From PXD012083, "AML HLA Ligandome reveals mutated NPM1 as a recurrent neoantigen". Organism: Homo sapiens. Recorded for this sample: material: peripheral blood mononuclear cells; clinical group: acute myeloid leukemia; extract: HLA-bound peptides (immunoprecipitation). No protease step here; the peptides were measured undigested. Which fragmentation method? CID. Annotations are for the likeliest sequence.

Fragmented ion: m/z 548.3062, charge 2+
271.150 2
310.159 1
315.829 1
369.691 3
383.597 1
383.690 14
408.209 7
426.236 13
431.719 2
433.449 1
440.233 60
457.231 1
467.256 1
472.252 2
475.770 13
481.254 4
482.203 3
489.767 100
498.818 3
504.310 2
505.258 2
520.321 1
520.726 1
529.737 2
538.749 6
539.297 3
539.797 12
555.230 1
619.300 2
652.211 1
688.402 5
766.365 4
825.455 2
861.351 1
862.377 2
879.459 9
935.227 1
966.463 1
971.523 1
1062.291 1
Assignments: 271.150 (b(2)), 310.159 (b(5)²⁺), 383.690 (b(6)²⁺), 408.209 (b(3)), 431.719 (b(7)-NH3²⁺), 440.233 (b(7)²⁺), 472.252 (PNFL internal), 481.254 (b(8)-NH3²⁺), 489.767 (b(8)²⁺), 505.258 (b(4)), 539.297 (precursor-H2O²⁺), 539.797 (precursor-NH3²⁺), 619.300 (b(5)), 688.402 (y(6)), 766.365 (b(6)), 825.455 (y(7)), 879.459 (b(7))
Proposed sequence: NRHPNFLVV
How sure: 99%
PTMs: none
Calculated mass: 1094.5985 Da
Error: -0.6 ppm
Backbone bonds with an ion: 7 of 8
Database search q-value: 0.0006
Protein: V-type proton ATPase subunit F (ATP6V1F, Q16864)
Precursor neutral mass: 1094.598 Da
Stretches of unproven order: N1-R2